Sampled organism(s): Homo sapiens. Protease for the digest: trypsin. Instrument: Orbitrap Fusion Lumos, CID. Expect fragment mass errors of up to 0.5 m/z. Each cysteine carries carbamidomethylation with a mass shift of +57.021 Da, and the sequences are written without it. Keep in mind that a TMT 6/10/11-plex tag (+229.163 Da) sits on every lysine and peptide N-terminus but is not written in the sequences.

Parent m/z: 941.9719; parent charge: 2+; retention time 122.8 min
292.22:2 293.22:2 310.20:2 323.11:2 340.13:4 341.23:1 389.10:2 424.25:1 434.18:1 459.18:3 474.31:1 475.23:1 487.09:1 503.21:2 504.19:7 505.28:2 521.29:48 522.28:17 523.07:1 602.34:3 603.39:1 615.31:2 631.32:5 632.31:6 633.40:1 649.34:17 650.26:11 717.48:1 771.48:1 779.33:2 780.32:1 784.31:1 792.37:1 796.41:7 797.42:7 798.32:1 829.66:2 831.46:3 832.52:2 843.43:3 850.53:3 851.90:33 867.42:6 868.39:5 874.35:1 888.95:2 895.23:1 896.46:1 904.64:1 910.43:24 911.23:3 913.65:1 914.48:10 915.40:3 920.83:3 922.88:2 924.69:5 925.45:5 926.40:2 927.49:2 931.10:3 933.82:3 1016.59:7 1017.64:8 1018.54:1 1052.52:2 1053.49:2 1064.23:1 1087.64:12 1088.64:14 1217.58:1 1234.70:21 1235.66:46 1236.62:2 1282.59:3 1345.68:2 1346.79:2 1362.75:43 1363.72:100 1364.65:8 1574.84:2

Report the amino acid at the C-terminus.
Tyrosine, written Y.

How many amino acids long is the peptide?
14 amino acid residues.

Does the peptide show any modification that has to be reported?
Nope.

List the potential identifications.
MLQTQNAAFQPNQY
ID confidence: almost certain

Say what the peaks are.
  310.20 y2
  424.25 y3
  521.29 y4
  649.34 y5
  796.41 y6
  867.42 y7
  602.34 b3
  831.46 b5
  1016.59 b7
  1087.64 b8
  1234.70 b9
  1362.75 b10
  292.22 y2-H2O
  503.21 y4-H2O
  504.19 y4-NH3
  631.32 y5-H2O
  632.31 y5-NH3
  850.53 y7-NH3
  1345.68 b10-NH3
  505.28 y4-NH3 M+1
  522.28 y4 M+1
  603.39 b3 M+1
  633.40 y5-NH3 M+1
  832.52 b5 M+1
  1346.79 b10-NH3 M+1

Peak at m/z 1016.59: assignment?
The ion b7 accounts for m/z 1016.59: the first 7 residues (MLQTQNA), charge 1+.

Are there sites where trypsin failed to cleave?
No.

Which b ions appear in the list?
b3, b5, b7, b8, b9 and b10.